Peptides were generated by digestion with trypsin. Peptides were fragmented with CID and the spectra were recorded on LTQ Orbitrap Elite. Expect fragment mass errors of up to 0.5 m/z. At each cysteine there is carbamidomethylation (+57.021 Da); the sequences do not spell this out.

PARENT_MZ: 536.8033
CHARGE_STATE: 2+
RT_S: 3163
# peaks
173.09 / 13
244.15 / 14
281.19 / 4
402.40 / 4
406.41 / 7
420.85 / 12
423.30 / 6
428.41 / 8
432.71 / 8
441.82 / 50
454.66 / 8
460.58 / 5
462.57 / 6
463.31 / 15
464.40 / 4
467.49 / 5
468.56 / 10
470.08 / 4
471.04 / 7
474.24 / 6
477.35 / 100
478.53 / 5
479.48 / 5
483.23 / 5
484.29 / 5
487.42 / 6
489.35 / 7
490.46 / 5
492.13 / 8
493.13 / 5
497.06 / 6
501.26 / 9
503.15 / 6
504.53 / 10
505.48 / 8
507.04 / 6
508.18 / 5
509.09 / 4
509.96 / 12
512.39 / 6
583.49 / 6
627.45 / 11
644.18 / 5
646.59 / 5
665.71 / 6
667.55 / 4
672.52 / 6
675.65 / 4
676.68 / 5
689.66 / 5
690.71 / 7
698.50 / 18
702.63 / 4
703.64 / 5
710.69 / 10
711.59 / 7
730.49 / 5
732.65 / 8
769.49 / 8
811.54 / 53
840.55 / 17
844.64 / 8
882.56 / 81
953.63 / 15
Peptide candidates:
#1 LRLEDALAAT, 99%
PTMs: none; Molecular formula: C46H81N13O16; Monoisotopic mass: 1071.5924 Da; Precursor mass error: -0.4 ppm; Intensity explained: 51%; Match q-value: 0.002; Measured neutral mass: 1071.592 Da; Termini: one end was not made by the enzyme
Matched peaks: 512.39 is b(4), 627.45 is b(5), 698.50 is b(6), 811.54 is b(7), 882.56 is b(8), 441.82 is b(8)^2+, 953.63 is b(9), 477.35 is b(9)^2+, 173.09 is y(2)-H2O, 244.15 is y(3)-H2O, 428.41 is y(5)-H2O